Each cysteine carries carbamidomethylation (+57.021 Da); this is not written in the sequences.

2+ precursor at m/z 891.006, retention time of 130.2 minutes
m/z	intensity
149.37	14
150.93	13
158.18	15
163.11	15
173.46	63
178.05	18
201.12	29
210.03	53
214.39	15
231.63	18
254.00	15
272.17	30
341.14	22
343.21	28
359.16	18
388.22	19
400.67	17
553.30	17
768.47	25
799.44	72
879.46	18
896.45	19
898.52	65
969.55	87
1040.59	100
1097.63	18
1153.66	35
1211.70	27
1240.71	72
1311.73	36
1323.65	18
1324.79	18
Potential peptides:
  LSLNAELQLDRQKPR 0.90
Modifications: none | Elemental formula: C76H133N25O24 | Theoretical neutral mass: 1779.9955 Da | Share of listed intensity explained: 26% | Cleavages seen: 5 of 14 | From protein: Integrin alpha-IIb (ITGA2B, P08514) | Protein positions: 533-547 | Neutral mass: 1779.997 Da
Peak identities:
- 201.12: b2
- 272.17: y2
- 799.44: y6
- 1040.59: y8
- 1153.66: y9

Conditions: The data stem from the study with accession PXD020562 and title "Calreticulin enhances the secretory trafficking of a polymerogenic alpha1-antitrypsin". This one is from Homo sapiens. The sample was digested using trypsin. Fragmentation used: HCD.